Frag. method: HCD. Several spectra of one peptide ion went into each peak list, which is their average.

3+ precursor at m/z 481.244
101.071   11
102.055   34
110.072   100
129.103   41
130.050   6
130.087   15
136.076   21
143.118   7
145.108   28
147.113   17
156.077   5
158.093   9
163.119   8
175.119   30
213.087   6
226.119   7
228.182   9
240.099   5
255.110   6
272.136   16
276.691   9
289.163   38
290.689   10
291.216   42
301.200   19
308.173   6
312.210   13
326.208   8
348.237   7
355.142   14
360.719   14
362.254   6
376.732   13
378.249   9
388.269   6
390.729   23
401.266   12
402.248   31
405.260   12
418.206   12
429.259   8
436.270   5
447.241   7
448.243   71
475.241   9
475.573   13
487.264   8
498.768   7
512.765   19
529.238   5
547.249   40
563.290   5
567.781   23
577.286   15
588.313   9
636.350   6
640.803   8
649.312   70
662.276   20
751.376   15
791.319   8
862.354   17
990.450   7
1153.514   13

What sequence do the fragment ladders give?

The neutral mass of the precursor (m/z 481.244, 3+) is 1440.710 Da.

y series, read from the C-terminus, beginning at water plus a proton (19.018):
y1 175.119: +156.101 = R
y2 289.163: +114.044 = N
y3 418.206: +129.043 = E
y4 547.249: +129.043 = E
y5 662.276: +115.027 = D
y6 791.319: +129.043 = E
y7 862.354: +71.035 = A
The whole peptide (MH+) lies 579.36 above the last y ion, matching perhaps K(+144.10) + Y, after taking off the terminal +144.10 (order unknown)

These singly charged ions give only part of the sequence: <579.36>AEDEENR.

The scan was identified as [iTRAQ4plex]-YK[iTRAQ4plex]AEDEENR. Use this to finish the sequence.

- [iTRAQ4plex]-YK[iTRAQ4plex]: calculated 579.362, observed 579.36
The peptide's calculated mass is 1440.709 Da.

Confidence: confident
Assignments: y(1) +R = 175.119 | y(2) +N = 289.163 | y(3) +E = 418.206 | y(4) +E = 547.249 | y(5) +D = 662.276 | y(6) +E = 791.319 | y(7) +A = 862.354 | y(8)(2+) +K[iTRAQ4plex] = 567.781 | b(1) +[iTRAQ4plex]-Y = 308.173 | b(2)(2+) +K[iTRAQ4plex] = 290.689 | b(3)(2+) +A = 326.208 | b(4)(2+) +E = 390.729 | b(5)(2+) +D = 448.243 | b(6)(2+) +E = 512.765 | b(7)(2+) +E = 577.286 | y(1)-17 = 158.093 | y(2)-17 = 272.136 | y(4)-18 = 529.238 | precursor-18(3+) = 475.241 | precursor-17(3+) = 475.573 | int. K[iTRAQ4plex]AED = 588.313 | imm E = 102.055 | imm Y = 136.076 | tag ion = 145.108